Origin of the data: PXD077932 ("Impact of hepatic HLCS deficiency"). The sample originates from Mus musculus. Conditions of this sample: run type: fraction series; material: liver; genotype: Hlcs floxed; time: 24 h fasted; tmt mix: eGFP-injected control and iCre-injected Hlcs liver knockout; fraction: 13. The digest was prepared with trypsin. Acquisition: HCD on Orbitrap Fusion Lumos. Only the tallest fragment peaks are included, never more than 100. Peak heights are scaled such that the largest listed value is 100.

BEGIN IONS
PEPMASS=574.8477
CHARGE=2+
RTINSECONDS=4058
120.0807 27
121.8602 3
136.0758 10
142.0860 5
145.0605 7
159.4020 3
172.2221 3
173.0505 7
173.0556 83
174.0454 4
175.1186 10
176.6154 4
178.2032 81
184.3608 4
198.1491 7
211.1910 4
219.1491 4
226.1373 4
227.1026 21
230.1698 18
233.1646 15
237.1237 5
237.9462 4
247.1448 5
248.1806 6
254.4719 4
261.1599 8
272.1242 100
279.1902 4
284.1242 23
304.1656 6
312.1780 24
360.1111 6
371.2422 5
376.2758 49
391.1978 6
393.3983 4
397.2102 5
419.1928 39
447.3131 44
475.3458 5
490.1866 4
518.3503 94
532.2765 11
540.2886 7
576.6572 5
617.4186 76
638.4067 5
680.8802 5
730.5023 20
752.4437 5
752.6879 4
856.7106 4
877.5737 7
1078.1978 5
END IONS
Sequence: (ac)-FQTLIQK(tmt)
ID confidence: moderate
Competing matches: (ac)-FQTLLQK(tmt), very weak
Mass alone cannot separate the I and L versions.
Precursor neutral mass: 1147.681 Da
Peaks accounted for for the leading candidate:
120.0807 → imm(F)
230.1698 → intact tag
376.2758 → y1+
391.1978 → a3+
419.1928 → b3+
532.2765 → b4+
617.4186 → y3+
730.5023 → y4+